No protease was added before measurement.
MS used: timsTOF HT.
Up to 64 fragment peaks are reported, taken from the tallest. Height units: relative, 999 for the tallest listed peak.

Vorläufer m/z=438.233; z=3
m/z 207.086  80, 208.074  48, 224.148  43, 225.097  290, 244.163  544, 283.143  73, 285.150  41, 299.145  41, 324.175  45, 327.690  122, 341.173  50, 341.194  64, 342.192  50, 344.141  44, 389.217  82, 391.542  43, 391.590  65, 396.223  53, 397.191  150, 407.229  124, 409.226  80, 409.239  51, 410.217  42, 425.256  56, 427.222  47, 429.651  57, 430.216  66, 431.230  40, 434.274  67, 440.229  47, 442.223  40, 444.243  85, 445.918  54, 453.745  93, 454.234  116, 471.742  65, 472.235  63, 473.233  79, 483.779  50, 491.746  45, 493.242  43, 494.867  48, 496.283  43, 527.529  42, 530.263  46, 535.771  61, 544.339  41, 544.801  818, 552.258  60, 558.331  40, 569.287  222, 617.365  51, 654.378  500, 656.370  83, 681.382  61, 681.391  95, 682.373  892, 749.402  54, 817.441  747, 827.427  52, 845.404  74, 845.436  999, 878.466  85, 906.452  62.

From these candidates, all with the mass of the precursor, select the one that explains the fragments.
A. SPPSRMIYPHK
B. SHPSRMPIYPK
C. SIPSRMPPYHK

The answer is B. Ion matches (b and y): 0 for A, 9 for B and 0 for C.

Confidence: near certain
Identified fragments: y(2) 244.16, y(3) 407.23, y(5) 617.37, y(8)++ 496.28, y(9)++ 544.80, b(2) 225.10, b(5)++ 283.14, b(7)++ 397.19, b(8) 906.45, y(3)-H2O 389.22, y(7)-NH3++ 444.24, b(2)-H2O 207.09, a(8) 878.47, internal-PSR 341.19, internal-PSRM 472.24, internal-PSRMP 569.29, internal-PSRMPI 682.37